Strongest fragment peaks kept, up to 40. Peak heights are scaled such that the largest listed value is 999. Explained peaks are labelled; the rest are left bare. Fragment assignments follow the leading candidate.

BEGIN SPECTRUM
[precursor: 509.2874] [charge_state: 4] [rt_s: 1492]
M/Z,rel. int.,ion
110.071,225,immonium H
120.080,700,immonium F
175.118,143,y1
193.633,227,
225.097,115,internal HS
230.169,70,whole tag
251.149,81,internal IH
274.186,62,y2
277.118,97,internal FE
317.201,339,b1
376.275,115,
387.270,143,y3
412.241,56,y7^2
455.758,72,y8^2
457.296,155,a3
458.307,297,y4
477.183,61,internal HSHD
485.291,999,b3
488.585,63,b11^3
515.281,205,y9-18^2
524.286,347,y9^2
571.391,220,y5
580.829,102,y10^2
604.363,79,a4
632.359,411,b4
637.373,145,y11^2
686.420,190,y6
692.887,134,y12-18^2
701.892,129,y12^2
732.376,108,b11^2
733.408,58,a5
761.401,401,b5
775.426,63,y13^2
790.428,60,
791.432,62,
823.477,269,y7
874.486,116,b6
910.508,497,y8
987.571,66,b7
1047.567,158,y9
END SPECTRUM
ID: (tmt)-SPAFELIHSHDLALVR [very strong]
Precursor error: -2.8 ppm; Explained intensity: 94%; Backbone bonds with an ion: 14 of 15; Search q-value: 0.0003; Protein: Small ribosomal subunit protein mS29 (CTHT_0057250, G0SCH5); Taxon: Chaetomium thermophilum; Residues the ladder does not order: P2-A3

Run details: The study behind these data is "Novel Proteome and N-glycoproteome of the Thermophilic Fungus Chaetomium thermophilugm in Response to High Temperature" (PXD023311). Sampled organism(s): Thermochaetoides thermophila. Recorded for this sample: strain: CGMCC 3.17990; material: mycelium; medium: CCM medium; time: 3 days growth; temperature: 30, 50 and 55 °C mixed in one TMT set; fraction: 12. Protease for the digest: trypsin. How were the spectra acquired? On Q Exactive Plus, using HCD.